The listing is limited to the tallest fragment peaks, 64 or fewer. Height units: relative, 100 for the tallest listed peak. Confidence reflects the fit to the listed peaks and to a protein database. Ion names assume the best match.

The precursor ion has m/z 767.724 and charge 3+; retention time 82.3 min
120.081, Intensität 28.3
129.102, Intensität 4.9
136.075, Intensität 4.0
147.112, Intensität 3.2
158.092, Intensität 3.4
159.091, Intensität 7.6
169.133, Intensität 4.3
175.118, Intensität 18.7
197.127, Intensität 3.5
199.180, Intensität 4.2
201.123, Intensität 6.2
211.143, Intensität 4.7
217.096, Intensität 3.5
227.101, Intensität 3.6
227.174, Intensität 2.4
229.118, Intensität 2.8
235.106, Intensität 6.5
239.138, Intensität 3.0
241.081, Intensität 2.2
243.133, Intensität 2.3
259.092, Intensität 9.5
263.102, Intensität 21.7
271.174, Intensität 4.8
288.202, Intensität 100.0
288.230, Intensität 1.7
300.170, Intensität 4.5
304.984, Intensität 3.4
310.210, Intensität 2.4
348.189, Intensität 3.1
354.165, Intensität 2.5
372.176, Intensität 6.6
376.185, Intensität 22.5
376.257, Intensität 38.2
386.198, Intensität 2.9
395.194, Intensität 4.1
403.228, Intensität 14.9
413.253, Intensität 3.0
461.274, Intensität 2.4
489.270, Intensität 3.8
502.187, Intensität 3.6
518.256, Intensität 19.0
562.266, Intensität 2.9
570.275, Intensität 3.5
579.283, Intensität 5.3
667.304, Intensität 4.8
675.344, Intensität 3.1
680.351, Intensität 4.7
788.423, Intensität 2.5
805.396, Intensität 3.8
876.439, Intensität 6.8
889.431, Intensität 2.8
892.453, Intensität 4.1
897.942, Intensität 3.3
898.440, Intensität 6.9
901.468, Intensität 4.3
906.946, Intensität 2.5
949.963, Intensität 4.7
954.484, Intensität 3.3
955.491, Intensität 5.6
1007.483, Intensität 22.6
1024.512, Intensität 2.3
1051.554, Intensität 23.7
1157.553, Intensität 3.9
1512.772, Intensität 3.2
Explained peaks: 288.202 -> y2; 120.081 -> imm(F); 1007.483 -> b16²⁺; 376.185 -> b3; 263.102 -> b2; 518.256 -> y4; 175.118 -> y1; 403.228 -> y3; 159.091 -> imm(W); 898.440 -> y14-NH3²⁺; 235.106 -> a2; 201.123 -> internal DL-CO; 579.283 -> y9²⁺; 271.174 -> y2-NH3; 949.963 -> b15²⁺; 300.170 -> internal LW; 199.180 -> internal LL-CO; 395.194 -> y6²⁺; 892.453 -> b14²⁺; 1157.553 -> y9; 805.396 -> y13-NH3²⁺; 489.270 -> b4; 502.187 -> internal DRDN[+0.9840]; 570.275 -> y9-H2O²⁺; 158.092 -> y1-NH3; 897.942 -> y14-H2O²⁺; 954.484 -> y15-H2O²⁺; 1512.772 -> b12; 675.344 -> b5; 348.189 -> a3; 413.253 -> internal LLW; 386.198 -> y3-NH3; 229.118 -> internal DL; 906.946 -> y14²⁺; 788.423 -> b6; 227.174 -> internal LL; 461.274 -> a4
Candidates:
  FDLLWLIQDRPDRDN[+0.9840]DLR, very strong, 99%
PTMs: deamidation on N15
Elemental formula: C102H157N29O32
Calculated mass: 2300.1549 Da
Cleavages seen: 11 of 17
Organism: Mus musculus
Observed mass: 2300.150 Da
Order not shown by the fragments: F1-D2, I7-D9, R10-D12, R13-D14

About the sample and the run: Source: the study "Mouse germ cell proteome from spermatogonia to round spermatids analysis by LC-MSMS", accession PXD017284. The origin of the sample is Mus musculus. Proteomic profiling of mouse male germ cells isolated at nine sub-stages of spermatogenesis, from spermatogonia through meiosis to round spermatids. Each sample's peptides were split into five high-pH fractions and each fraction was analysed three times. Recorded for this sample: material: male germ cells; fraction: fraction 3. The enzyme used for digestion was trypsin. Instrument: Q Exactive HF (fragmentation by HCD).